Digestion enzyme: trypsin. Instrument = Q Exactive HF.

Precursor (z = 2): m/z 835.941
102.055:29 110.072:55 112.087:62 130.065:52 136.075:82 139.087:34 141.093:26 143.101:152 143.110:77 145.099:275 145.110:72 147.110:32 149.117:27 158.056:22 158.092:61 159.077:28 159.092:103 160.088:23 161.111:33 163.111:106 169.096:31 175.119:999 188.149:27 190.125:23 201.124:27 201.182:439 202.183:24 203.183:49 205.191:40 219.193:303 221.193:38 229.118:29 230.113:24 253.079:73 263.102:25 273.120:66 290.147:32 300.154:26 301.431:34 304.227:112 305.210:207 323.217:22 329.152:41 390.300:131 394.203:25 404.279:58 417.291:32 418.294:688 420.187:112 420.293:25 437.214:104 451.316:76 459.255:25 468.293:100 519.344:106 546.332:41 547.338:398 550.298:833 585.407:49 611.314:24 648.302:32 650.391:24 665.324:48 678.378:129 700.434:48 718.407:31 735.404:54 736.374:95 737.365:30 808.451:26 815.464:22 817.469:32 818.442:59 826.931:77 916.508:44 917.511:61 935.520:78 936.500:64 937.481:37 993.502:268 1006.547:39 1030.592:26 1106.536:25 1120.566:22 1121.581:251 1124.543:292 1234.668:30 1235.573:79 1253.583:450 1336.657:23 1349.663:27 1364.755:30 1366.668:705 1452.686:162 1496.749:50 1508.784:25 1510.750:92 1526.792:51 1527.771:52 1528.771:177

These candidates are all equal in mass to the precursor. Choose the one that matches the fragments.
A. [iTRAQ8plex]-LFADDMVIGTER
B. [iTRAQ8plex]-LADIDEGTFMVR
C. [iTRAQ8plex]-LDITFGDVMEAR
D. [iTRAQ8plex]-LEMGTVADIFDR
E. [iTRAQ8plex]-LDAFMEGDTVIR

Candidate D.

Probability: 99%
Fragment matches:
* 102.055 = imm E
* 112.087 = imm R-NH3
* 158.092 = y1-NH3
* 159.077 = int GT
* 175.119 = y1
* 201.124 = int TV
* 229.118 = int DI
* 263.102 = int FD
* 273.120 = y2-NH3
* 290.147 = y2
* 300.154 = int ADI
* 390.300 = a1
* 418.294 = b1
* 420.187 = y3-NH3
* 437.214 = y3
* 519.344 = a2
* 547.338 = b2
* 550.298 = y4
* 648.302 = y5-NH3
* 650.391 = a3
* 665.324 = y5
* 678.378 = b3
* 735.404 = b4
* 736.374 = y6
* 818.442 = b5-H2O
* 826.931 = precursor-H2O^2
* 917.511 = b6-H2O
* 935.520 = b6
* 993.502 = y9
* 1006.547 = b7
* 1106.536 = y10-H2O
* 1121.581 = b8
* 1124.543 = y10
* 1234.668 = b9
* 1235.573 = y11-H2O
* 1253.583 = y11
* 1496.749 = b11